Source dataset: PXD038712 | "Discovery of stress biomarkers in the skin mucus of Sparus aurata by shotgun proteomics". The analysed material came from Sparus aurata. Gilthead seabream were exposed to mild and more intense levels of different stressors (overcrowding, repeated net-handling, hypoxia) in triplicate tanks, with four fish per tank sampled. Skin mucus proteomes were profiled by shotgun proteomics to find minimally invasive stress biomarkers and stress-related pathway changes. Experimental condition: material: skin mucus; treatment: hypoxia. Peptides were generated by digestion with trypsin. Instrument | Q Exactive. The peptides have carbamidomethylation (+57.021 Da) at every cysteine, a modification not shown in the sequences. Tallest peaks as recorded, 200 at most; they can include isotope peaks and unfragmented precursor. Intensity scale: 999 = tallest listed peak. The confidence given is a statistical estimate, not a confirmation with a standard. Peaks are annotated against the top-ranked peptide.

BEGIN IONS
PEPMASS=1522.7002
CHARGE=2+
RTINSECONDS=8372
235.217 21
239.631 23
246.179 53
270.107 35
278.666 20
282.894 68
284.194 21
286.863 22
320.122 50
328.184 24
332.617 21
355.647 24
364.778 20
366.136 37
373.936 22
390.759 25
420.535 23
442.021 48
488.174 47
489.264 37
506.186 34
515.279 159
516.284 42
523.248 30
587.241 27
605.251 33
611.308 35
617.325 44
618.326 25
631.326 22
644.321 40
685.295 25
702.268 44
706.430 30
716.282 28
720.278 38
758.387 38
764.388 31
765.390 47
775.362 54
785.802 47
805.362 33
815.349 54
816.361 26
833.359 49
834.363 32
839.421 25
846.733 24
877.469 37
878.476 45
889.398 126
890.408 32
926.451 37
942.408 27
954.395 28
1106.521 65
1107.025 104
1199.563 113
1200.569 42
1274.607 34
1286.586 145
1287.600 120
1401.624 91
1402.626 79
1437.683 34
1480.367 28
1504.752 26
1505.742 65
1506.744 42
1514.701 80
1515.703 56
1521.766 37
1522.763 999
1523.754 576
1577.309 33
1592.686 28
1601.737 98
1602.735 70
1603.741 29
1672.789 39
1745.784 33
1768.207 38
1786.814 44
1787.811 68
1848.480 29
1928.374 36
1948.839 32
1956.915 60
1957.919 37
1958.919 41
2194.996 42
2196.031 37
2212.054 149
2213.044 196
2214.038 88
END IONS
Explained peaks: 246.179 -> y2 +VK, 515.279 -> y5 +GPD, 644.321 -> y6 +E, 775.362 -> y7 +M, 889.398 -> y8 +N, 1199.563 -> y11 +PNV, 1286.586 -> y12 +S, 1401.624 -> y13 +D, 1514.701 -> y14 +I, 1601.737 -> y15 +S, 1672.789 -> y16 +A, 1786.814 -> y17 +N, 1956.915 -> y19 +GL, 2212.054 -> y22 +PSA, 1106.521 -> y22^2, 506.186 -> b5, 605.251 -> b6 +V, 720.278 -> b7 +D, 833.359 -> b8 +L, 2194.996 -> y22-17, 488.174 -> b5-18, 587.241 -> b6-18, 702.268 -> b7-18, 815.349 -> b8-18, 805.362 -> a8, 270.107 -> internal GPD, 320.122 -> internal GFD, 328.184 -> internal VDL, 685.295 -> internal PNVNME, 516.284 -> y5 13C, 834.363 -> b8 13C, 890.408 -> y8 13C, 1107.025 -> y22^2 13C, 1200.569 -> y11 13C, 1287.600 -> y12 13C, 1402.626 -> y13 13C, 1515.703 -> y14 13C, 1602.735 -> y15 13C, 1603.741 -> y15 13C2, 1787.811 -> y17 13C, 1957.919 -> y19 13C, 1958.919 -> y19 13C2, 2213.044 -> y22 13C, 2214.038 -> y22 13C2
Suggested sequence: GEGFDVDLPSAGLNASIDSPNVNMEGPDVK
Chance of being right: 90%
Competing matches: nothing close
PTMs: none
Chemical formula: C129H202N34O49S
Precursor mass error: -7.3 ppm
Bonds covered: 17 of 29
Protein: AHNAK nucleoprotein (AHNAK, A0A671VWS5)
Measured neutral mass: 3043.386 Da
Stretches of unproven order: G1-D5, P9-A11, G12-L13, P20-V22, G26-D28, V29-K30